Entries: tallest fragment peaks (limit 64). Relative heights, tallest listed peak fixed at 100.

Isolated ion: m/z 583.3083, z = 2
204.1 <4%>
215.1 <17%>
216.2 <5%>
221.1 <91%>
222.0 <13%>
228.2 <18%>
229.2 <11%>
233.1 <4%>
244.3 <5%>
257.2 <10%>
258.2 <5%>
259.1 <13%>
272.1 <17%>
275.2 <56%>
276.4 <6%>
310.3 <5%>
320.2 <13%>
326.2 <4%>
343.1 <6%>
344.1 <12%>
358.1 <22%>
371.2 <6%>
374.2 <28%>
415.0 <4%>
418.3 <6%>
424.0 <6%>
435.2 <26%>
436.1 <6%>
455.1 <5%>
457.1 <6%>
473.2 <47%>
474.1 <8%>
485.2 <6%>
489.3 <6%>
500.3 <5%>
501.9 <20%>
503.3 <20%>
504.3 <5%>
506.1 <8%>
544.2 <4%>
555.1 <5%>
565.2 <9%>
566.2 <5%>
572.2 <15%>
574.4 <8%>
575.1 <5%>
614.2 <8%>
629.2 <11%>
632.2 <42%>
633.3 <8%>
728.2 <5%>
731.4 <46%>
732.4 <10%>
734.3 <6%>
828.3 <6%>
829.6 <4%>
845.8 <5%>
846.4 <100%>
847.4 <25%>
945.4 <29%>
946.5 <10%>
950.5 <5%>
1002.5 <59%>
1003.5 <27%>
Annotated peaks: 275.2 (y2), 374.2 (y3), 503.3 (y4), 632.2 (y5), 731.4 (y6), 846.4 (y7), 945.4 (y8), 473.2 (y8^2), 1002.5 (y9), 501.9 (y9^2), 221.1 (b2), 320.2 (b3), 435.2 (b4), 257.2 (y2-H2O), 485.2 (y4-H2O), 614.2 (y5-H2O), 574.4 (precursor-H2O^2), 436.1 (b4 M+1), 504.3 (y4 M+1), 633.3 (y5 M+1), 732.4 (y6 M+1), 847.4 (y7 M+1), 946.5 (y8 M+1), 1003.5 (y9 M+1)
Suggested sequence: YGVDVEEVKK
Probability correct: 0.99
Close rivals: n/a
Molecular formula: C52H84N12O18; Monoisotopic mass: 1164.6027 Da; Precursor mass error: -0.5 ppm; Explained intensity: 69%; Cleavages seen: 8 of 9; Observed mass: 1164.602 Da

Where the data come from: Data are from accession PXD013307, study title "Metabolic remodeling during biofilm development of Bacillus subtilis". The material is from Bacillus subtilis subsp. subtilis NCIB 3610 = ATCC 6051 = DSM 10. Conditions of this sample: strain: NCIB 3610; material: pellicle biofilm cells; time: 32 h. Peptides were produced with trypsin as the protease. Ions fragmented via HCD. Fragment tolerance: 0.5 m/z.